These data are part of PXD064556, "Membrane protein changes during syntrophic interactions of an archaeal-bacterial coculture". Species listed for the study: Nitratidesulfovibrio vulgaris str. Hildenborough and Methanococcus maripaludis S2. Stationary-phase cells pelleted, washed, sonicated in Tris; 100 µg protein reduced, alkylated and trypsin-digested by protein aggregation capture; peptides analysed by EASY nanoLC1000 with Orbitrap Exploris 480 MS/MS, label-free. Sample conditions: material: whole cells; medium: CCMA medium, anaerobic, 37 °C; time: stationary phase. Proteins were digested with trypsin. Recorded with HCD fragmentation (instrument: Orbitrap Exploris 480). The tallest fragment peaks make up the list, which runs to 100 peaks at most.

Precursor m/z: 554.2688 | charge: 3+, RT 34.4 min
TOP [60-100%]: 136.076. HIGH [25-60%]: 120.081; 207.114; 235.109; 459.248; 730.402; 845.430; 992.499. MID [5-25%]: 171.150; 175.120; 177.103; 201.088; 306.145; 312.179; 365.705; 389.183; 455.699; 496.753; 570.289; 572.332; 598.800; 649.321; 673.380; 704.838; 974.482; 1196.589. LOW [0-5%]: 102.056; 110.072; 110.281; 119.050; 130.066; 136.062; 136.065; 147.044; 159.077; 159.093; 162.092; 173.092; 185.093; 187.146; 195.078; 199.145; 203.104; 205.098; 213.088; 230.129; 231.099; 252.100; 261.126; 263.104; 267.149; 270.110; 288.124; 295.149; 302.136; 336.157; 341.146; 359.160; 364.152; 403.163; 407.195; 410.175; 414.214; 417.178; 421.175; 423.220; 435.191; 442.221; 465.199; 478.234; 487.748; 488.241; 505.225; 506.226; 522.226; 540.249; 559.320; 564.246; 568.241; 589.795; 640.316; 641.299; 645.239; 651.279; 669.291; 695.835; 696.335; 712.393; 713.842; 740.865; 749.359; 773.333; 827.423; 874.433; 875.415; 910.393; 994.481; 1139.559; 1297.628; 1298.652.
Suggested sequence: YAETGFFDGTIFHR (confident)
PTMs: none
Formula: C78H105N19O22
Calculated monoisotopic mass: 1659.7682 Da
Matched intensity: 85%
Bonds covered: 13 of 13
Neutral mass: 1659.785 Da
Order not shown by the fragments: none
Peak annotations: 102.056 (imm. E), 110.072 (imm. H), 120.081 (imm. F), 136.076 (imm. Y), 159.077 (internal-TG), 173.092 (internal-AE-28), 175.120 (y1), 177.103 (internal-GF-28), 201.088 (internal-AE), 203.104 (internal-ET-28), 205.098 (internal-GF), 207.114 (a2), 213.088 (internal-ET-18), 230.129 (y3^2), 231.099 (internal-ET), 235.109 (b2), 263.104 (internal-FD), 295.149 (y2-17), 302.136 (internal-AET), 306.145 (internal-TGF), 312.179 (y2), 336.157 (a3), 359.160 (internal-AETG), 364.152 (b3), 365.705 (y6^2), 410.175 (internal-FFD), 414.214 (y7-18^2), 421.175 (internal-FDGT), 423.220 (y7^2), 435.191 (internal-ETGF), 442.221 (y3-17), 459.248 (y3), 465.199 (b4), 487.748 (y8-18^2), 488.241 (y8-17^2), 496.753 (y8^2), 522.226 (b5), 570.289 (y9^2), 572.332 (y4), 589.795 (y10-18^2), 598.800 (y10^2), 640.316 (y11-18^2), 641.299 (a6), 649.321 (y11^2), 651.279 (b6-18), 669.291 (b6), 673.380 (y5), 704.838 (y12-18^2), 712.393 (y6-18), 713.842 (y12^2), 730.402 (y6), 749.359 (y13^2), 827.423 (y7-18), 845.430 (y7), 974.482 (y8-18), 992.499 (y8), 1139.559 (y9), 1196.589 (y10), 1297.628 (y11)